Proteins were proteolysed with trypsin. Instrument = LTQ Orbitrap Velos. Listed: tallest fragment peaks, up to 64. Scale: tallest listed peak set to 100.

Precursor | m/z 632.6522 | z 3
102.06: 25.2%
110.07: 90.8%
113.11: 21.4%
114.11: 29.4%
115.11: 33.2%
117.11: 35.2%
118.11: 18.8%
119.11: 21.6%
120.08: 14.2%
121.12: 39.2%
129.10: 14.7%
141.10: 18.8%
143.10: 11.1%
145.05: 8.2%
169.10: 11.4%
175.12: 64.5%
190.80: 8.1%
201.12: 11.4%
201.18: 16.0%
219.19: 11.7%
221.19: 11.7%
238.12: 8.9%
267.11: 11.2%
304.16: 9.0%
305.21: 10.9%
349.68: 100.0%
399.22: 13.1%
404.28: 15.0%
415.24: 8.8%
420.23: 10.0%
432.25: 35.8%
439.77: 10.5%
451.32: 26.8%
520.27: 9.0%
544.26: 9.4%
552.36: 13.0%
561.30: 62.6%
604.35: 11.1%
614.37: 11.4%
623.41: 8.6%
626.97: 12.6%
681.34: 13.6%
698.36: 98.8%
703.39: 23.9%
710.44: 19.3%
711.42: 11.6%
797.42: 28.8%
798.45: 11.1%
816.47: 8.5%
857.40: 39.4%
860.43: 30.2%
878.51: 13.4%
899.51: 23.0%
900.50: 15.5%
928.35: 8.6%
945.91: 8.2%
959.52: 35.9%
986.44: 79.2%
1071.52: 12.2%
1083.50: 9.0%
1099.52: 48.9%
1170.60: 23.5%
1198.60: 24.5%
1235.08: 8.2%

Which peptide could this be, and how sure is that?
EVDRLEDELVHEKER [99%]

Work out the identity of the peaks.
a1 = 102.06 | imm H = 110.07 | y1 = 175.12 | a2 = 201.12 | internal HE = 267.11 | y2 = 304.16 | y5^2 = 349.68 | y6^2 = 399.22 | y3-NH3 = 415.24 | y3 = 432.25 | y8^2 = 520.27 | y4-NH3 = 544.26 | y4 = 561.30 | parent-NH3^3 = 626.97 | y5 = 698.36 | y6 = 797.42 | b7 = 857.40 | b8 = 986.44 | a9 = 1071.52 | b9 = 1099.52 | b10 = 1198.60

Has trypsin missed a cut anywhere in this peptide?
Missed cleavage count: 2; located after R4 and K13.

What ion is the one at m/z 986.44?
The ion b8 gives the peak at m/z 986.44; it corresponds to the first 8 residues (EVDRLEDE), charge 1+.

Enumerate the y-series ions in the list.
y1, y2, y3, y4, y5, y6 and y8.